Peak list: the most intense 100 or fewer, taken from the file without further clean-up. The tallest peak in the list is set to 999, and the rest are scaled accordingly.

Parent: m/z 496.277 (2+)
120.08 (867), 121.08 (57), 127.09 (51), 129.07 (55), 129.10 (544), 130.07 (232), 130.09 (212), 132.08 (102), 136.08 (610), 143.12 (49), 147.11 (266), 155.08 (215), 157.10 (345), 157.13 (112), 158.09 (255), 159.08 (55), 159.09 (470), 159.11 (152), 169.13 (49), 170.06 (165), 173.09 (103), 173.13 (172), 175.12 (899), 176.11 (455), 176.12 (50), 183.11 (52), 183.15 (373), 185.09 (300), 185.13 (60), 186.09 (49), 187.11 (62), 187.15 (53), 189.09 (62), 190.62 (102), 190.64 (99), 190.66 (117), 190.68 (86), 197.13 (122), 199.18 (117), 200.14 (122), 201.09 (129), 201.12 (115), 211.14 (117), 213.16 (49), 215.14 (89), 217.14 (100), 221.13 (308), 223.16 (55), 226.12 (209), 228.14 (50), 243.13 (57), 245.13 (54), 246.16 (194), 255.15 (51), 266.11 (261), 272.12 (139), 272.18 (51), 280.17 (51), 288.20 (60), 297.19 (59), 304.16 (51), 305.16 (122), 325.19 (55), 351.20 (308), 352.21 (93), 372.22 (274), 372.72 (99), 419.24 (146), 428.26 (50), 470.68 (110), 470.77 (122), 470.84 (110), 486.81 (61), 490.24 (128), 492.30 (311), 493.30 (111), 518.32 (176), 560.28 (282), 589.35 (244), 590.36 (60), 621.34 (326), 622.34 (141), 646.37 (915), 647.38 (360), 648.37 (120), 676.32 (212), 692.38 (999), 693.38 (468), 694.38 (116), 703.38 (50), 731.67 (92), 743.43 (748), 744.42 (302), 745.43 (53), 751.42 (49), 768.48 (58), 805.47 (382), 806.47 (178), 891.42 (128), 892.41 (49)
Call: FTPGAVMLR
Posterior probability: 99%
Molecular formula: C45H74N12O11S
Theoretical neutral mass: 990.5321 Da
Matched intensity: 32%
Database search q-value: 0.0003
Source protein: Zinc finger CCCH domain-containing protein 13 (ZC3H13, Q5T200)
Protein positions: 1521-1529
Stretches of unproven order: F1-T2
Fragment ions: 646.37 = y6 | 175.12 = y1 | 120.08 = immonium F | 743.43 = y7 | 647.38 = y6 iso1 | 221.13 = a2 | 744.42 = y7 iso1 | 372.22 = y7++ | 158.09 = y1-NH3 | 589.35 = y5 | 226.12 = int PGA | 518.32 = y4 | 419.24 = y3 | 372.72 = y7++ iso1 | 288.20 = y2 | 590.36 = y5 iso1 | 121.08 = immonium F iso1 | 325.19 = int PGAV | 745.43 = y7 iso2 | 176.12 = y1 iso1 | 228.14 = int GAV

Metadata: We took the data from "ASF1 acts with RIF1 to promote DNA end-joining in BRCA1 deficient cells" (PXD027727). The sample is from Homo sapiens. Sample details: strain: HEK293T; material: cells; genotype: SFB tag knock-in at endogenous RIF1 N-terminus; treatment: bait: SFB-RIF1; extract: chromatin fraction, tandem affinity purification. The digestion used trypsin. Fragment spectra were generated by HCD and measured on Q Exactive HF.